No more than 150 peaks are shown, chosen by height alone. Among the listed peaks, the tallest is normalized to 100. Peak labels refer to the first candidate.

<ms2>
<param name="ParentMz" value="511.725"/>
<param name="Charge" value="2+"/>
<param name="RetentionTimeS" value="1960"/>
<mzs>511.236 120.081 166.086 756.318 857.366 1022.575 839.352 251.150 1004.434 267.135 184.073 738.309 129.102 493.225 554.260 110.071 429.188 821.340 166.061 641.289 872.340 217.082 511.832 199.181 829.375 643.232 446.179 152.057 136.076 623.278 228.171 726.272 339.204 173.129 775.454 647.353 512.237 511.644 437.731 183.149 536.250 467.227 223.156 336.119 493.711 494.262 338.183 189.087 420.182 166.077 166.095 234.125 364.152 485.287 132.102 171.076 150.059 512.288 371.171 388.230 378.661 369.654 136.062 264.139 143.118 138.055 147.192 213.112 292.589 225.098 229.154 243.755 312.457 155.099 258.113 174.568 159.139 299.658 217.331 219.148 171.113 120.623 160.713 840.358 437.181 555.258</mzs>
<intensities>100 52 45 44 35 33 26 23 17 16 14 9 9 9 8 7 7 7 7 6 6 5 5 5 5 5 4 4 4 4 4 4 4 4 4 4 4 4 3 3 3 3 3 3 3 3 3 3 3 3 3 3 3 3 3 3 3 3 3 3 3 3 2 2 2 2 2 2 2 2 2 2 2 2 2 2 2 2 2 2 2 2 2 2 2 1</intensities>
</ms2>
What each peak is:
- y1, 166.09
- y2, 267.14
- b2, 251.15
- b3, 338.18
- b4, 467.23
- b5, 554.26
- b6, 641.29
- b7, 756.32
- b7++, 378.66
- b8, 857.37
- b8++, 429.19
- y3-H2O, 364.15
- y8-H2O++, 446.18
- b5-H2O, 536.25
- b6-H2O, 623.28
- b7-H2O, 738.31
- b7-H2O++, 369.65
- b8-H2O, 839.35
- b8-H2O++, 420.18
- a2, 223.16
- a8, 829.38
- internal SE-CO, 189.09
- internal SE, 217.08
- internal HS, 225.10
- immonium H, 110.07
- immonium F, 120.08
- b8-H2O isotope, 840.36
Best match: IHSESSDTF
P(correct): 99%
Modified residues: none
Theoretical neutral mass: 1021.4353 Da
Explained intensity: 49%
Bonds covered: 7 of 8
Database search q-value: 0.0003
Protein: Phosphatidate phosphatase LPIN1 (LPIN1, Q14693)
Taxon: Homo sapiens
Precursor neutral mass: 1021.435 Da

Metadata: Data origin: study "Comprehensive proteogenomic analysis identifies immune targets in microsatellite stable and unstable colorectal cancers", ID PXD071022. Sample species: Homo sapiens. Experimental condition: material: primary tumor tissue (colon); clinical group: colorectal adenocarcinoma; extract: HLA class I peptides (W6/32 immunoprecipitation). No protease step here; the peptides were measured undigested. Instrument: Orbitrap Ascend.